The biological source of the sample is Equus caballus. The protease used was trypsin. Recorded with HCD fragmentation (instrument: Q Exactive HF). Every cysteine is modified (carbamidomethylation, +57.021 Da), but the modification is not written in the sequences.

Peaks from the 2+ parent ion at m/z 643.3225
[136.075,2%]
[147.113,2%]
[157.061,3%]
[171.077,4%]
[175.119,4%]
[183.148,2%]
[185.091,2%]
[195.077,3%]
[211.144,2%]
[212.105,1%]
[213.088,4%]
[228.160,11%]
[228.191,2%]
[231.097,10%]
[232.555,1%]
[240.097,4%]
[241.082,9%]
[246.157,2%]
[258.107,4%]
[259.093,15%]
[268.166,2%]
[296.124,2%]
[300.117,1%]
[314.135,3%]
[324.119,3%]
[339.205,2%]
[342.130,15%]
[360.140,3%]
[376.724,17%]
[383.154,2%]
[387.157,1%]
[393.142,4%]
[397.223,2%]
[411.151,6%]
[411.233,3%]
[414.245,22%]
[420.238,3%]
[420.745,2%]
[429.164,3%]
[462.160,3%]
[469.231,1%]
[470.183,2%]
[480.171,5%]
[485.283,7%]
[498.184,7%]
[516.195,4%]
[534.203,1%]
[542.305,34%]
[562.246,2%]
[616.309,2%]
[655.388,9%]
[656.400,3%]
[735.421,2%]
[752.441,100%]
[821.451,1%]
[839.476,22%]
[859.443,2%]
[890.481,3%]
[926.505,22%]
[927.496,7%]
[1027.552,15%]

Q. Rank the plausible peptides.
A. EETSSPLGAPAAR, 99%

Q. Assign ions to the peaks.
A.
y1	175.12
y2	246.16
y4	414.25
y5	485.28
y6	542.31
y7	655.39
y8	752.44
y8^2+	376.72
y9	839.48
y9^2+	420.24
y10	926.51
y11	1027.55
b2	259.09
b3	360.14
b5	534.20
y4-NH3	397.22
y8-NH3	735.42
y9-H2O^2+	411.23
b2-H2O	241.08
b3-H2O	342.13
b4-H2O	429.16
b5-H2O	516.20
a2	231.10
internal-PL-CO	183.15
internal-SP	185.09
internal-PL	211.14
internal-PLG	268.17
internal-PLGA	339.21

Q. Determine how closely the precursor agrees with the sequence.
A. The mass error is -0.4 ppm, as the calculated m/z is 643.3228.

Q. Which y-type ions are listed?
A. y1, y2, y4, y5, y6, y7, y8, y9, y10 and y11.